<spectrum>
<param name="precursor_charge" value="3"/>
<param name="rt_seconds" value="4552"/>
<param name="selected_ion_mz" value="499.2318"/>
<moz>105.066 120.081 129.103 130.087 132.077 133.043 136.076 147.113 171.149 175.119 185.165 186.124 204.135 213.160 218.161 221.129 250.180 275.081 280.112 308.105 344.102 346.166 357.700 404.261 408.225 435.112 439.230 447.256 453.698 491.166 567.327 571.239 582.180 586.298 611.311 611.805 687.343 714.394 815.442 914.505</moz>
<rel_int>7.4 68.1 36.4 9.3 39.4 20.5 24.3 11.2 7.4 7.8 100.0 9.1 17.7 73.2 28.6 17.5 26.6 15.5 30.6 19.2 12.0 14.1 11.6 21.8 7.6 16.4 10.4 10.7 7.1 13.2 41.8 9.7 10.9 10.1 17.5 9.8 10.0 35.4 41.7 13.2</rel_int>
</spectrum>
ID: [+57.0215]-GC[+57.0215]C[+57.0215]FVTFYTRK (strong)
Molecular formula: C66H98N18O18S2
Theoretical neutral mass: 1494.6748 Da
Backbone bonds with an ion: 8 of 10
Order not fixed by the main ion series: G1-C2, T9-R10
Annotated peaks: imm. F 120.081, y1-H2O 129.103, y1-NH3 130.087, imm. C(cam) 133.043, imm. Y 136.076, y1 147.113, b2 275.081, y5++ 357.700, y3 404.261, y6++ 408.225, b3 435.112, y4 567.327, b4 582.180, y9++ 611.311, y5 714.394, y6 815.442, y7 914.505

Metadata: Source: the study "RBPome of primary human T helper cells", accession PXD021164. Sample source (organism): Homo sapiens. Conditions of this sample: material: CD4+ T helper cells (TH0 culture); treatment: UV crosslinking; extract: oligo-dT RNA interactome capture eluate, RNase treated. The peptides come from proteins digested with trypsin. Measured on Q Exactive HF (HCD).